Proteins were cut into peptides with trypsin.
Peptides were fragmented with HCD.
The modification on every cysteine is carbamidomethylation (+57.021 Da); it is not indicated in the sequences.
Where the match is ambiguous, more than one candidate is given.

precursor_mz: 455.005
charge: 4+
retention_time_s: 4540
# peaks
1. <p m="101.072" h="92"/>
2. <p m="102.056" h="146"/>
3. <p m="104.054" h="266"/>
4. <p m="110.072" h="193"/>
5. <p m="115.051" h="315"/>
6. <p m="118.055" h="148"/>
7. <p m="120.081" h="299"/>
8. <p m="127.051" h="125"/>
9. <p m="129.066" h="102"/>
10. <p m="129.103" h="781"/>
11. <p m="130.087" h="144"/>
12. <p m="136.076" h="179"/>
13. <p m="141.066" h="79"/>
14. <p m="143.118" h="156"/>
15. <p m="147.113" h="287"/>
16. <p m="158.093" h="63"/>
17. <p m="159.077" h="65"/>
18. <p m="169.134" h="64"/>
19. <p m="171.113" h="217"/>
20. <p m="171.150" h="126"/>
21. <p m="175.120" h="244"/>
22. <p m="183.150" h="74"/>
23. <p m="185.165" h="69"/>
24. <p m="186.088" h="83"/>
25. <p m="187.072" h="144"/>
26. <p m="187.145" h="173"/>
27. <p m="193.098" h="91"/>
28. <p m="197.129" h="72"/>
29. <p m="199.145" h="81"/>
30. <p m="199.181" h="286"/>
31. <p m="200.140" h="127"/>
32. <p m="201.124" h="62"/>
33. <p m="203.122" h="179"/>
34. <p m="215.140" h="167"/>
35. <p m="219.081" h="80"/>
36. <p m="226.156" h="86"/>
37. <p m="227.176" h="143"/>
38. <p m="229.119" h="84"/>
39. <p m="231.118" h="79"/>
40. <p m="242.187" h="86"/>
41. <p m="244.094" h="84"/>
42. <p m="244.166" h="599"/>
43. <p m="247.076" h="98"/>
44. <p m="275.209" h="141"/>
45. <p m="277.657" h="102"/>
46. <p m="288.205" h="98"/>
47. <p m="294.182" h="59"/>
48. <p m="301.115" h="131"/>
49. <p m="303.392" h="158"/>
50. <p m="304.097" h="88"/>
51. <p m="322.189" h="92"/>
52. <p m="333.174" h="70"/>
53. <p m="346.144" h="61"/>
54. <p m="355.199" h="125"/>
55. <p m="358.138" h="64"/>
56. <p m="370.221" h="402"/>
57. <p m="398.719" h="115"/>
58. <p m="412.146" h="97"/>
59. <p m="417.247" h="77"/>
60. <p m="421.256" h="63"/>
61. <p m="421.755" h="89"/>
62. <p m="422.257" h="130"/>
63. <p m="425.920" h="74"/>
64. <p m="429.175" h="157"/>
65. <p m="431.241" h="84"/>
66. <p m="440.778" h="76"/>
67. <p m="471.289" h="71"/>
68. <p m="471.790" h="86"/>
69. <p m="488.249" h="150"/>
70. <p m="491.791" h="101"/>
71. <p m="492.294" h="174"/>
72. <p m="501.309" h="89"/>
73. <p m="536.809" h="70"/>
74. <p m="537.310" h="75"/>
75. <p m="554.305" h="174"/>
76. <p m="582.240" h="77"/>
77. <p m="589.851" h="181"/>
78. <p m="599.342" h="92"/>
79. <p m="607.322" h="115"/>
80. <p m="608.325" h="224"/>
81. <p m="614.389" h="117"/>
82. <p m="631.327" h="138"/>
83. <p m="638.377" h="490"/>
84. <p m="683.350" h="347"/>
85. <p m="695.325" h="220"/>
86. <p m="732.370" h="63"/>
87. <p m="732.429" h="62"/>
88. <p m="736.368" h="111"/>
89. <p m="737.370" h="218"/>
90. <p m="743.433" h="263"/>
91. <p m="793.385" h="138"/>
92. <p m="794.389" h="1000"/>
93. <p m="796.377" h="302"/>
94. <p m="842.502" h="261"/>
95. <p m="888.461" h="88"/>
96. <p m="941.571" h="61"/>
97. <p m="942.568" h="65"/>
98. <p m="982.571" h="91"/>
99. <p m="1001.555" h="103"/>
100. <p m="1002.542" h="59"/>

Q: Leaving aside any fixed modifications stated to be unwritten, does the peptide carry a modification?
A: No modifications to list.

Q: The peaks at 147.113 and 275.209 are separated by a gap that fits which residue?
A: The step is 128.096; lysine (K) has residue mass 128.095 and matches it.

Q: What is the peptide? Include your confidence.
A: AGGENIPPVHIENTIKK
Reliability: very high

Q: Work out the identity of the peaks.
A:
* 147.11 = y1
* 275.21 = y2
* 732.43 = y6
* 982.57 = y8
* 491.79 = y8 2+
* 589.85 = y10 2+
* 638.38 = y11 2+
* 425.92 = y11 3+
* 129.07 = b2
* 186.09 = b3
* 429.18 = b5
* 736.37 = b8
* 129.10 = y1-H2O
* 130.09 = y1-NH3
* 743.43 = y13-NH3 2+
* 412.15 = b5-NH3
* 101.07 = a2
* 158.09 = a3
* 102.06 = imm. E
* 110.07 = imm. H

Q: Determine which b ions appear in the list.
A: b2, b3, b5 and b8.

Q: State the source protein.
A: Very long-chain-fatty-acid--CoA ligase bubblegum (bgm, Q9V3S9), residues 518 to 534.